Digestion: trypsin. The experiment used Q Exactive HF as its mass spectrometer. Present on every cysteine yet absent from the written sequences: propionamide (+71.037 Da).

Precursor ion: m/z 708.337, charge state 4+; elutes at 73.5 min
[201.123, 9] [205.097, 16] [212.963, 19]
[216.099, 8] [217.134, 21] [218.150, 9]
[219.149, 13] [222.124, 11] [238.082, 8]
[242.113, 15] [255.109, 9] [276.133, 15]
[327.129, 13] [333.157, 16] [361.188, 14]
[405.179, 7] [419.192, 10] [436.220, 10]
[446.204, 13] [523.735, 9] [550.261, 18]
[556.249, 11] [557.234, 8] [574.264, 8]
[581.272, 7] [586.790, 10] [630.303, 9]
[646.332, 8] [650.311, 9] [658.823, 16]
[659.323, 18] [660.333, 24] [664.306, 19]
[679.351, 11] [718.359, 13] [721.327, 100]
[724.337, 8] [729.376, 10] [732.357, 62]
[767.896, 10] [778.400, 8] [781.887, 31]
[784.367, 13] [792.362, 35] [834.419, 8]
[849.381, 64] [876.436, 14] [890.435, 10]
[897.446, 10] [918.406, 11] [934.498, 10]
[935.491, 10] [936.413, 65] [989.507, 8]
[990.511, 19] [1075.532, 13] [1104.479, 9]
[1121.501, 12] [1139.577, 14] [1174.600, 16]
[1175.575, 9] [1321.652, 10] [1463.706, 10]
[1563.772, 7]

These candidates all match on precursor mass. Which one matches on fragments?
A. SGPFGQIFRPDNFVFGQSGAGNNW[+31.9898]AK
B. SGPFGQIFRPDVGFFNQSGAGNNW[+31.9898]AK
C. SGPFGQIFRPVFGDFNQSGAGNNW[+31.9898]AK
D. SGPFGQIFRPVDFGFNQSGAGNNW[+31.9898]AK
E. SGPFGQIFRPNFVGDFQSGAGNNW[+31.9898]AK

A, sequence SGPFGQIFRPDNFVFGQSGAGNNW[+31.9898]AK. Matched b and y ions per candidate: 18 for A, 13 for B, 13 for C, 13 for D and 13 for E.

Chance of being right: 90%
Explained peaks: y2 +AK = 218.150 | y3 +W[+31.9898] = 436.220 | y4 +N = 550.261 | y5 +N = 664.306 | y6 +G = 721.327 | y7 +A = 792.362 | y8 +G = 849.381 | y9 +S = 936.413 | y11 +GQ = 1121.501 | b3 +SGP = 242.113 | b5 +FG = 446.204 | b6 +Q = 574.264 | b8 +IF = 834.419 | b9 +R = 990.511 | b12(2+) +PDN = 658.823 | b13 +F = 1463.706 | b13(2+) = 732.357 | b14(2+) +V = 781.887 | y2-NH3 = 201.123 | y3-NH3 = 419.192 | y9-H2O = 918.406 | y10-H2O(2+) = 523.735 | y11-NH3 = 1104.479 | b6-H2O = 556.249 | b6-NH3 = 557.234 | b12-NH3(2+) = 650.311 | internal FG = 205.097 | internal QS = 216.099 | internal PDN = 327.129 | internal FGQ = 333.157 | internal NFV = 361.188 | b12(2+) iso1 = 659.323